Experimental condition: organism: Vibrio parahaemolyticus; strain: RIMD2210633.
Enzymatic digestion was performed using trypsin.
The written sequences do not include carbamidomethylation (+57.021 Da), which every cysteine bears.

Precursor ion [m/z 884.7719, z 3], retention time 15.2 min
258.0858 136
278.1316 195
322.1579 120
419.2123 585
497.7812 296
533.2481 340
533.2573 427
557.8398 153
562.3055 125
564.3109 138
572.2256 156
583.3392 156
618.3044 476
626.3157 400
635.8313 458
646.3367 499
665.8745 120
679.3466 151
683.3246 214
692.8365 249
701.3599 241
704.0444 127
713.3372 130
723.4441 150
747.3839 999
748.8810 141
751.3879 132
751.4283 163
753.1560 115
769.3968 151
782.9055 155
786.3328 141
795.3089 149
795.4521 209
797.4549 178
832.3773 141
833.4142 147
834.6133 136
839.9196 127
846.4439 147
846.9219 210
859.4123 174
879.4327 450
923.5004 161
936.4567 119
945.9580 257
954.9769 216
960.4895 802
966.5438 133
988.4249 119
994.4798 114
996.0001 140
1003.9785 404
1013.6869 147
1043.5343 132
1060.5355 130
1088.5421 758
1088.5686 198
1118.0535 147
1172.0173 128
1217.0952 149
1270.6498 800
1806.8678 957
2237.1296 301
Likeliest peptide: NVRPVTQQAEFMYQNVTLNPM[Oxidation]R (very strong)
Modified residues: oxidation on M21
Formula: C114H182N34O35S2
Theoretical neutral mass: 2651.2948 Da
Observed mass: 2651.294 Da
Order not fixed by the main ion series: N1-Q7, M21-R22
Matched peaks:
322.1579,y2
419.2123,y3
533.2481,y4
646.3367,y5
747.3839,y6
846.4439,y7
960.4895,y8
1088.5421,y9
626.3157,y10 2+
795.4521,b7
923.5004,b8
497.7812,b9 2+
562.3055,b10 2+
1270.6498,b11
635.8313,b11 2+
701.3599,b12 2+
846.9219,b14 2+
1806.8678,b15
1003.9785,b17 2+
1060.5355,b18 2+
683.3246,y11-NH3 2+
692.8365,b12-NH3 2+